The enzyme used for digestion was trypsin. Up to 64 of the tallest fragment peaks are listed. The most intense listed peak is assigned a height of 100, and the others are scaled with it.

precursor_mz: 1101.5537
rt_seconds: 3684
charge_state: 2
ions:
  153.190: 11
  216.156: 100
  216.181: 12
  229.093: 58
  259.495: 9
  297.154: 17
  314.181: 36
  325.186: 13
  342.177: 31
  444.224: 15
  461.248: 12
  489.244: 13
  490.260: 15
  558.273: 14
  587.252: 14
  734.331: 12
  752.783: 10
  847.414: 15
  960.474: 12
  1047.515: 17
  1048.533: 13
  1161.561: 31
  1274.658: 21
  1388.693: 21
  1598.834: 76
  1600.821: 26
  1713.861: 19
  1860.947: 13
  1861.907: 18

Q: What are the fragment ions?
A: y4 (490.260); y6 (734.331); y7 (847.414); y10 (1161.561); y11 (1274.658); y12 (1388.693); y14 (1598.834); y15 (1713.861); b3 (229.093); b4 (342.177); b5 (489.244); a4 (314.181); a5 (461.248); int(PLN) (325.186)

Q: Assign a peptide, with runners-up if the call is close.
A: GGNIFDPLNLNSLLDEEVSR (99%)

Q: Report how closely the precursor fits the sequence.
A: We calculate m/z 1101.5555, so the error is -1.6 ppm.

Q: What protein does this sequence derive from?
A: 7SK snRNA methylphosphate capping enzyme (MEPCE, Q7L2J0), residues 188 to 207.